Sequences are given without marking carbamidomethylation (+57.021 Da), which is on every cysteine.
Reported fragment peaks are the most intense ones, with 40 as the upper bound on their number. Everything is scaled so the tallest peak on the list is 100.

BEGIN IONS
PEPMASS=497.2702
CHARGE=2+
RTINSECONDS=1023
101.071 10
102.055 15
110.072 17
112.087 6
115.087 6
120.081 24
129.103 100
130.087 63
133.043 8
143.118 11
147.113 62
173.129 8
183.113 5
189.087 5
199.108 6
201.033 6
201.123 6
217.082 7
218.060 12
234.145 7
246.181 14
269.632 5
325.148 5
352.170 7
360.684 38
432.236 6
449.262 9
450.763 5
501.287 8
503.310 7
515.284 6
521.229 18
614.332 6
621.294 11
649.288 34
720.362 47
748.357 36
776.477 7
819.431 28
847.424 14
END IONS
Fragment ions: y1+ +K (147.113), y2+ +V (246.181), y6+ (776.477), b2+ +GC (218.060), b4+ +FR (521.229), b5+ +Q (649.288), b5++ (325.148), b6+ +V (748.357), b7+ +V (847.424), y1-H2O+ (129.103), y1-NH3+ (130.087), a5+ (621.294), a6+ (720.362), a7+ (819.431), internal FRQ (432.236), Imm-Q (101.071), Imm-R-NH3 (112.087), Imm-F (120.081), Imm-C(cam) (133.043)
Proposed peptides:
- GCFRQVVK (prob. 99%)
Molecular formula: C43H72N14O11S | Bond coverage: 5 of 7 | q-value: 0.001 | Species: Mus musculus | Order taken from the database: G1-C2, F3-R4

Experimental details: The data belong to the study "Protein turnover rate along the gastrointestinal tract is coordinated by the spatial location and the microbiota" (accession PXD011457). In terms of species, the sample is from Mus musculus. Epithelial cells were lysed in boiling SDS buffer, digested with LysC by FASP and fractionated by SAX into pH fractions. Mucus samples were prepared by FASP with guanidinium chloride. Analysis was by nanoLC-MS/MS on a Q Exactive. The sample: fraction: SAX fraction pH 11. The experiment used HCD for fragmentation.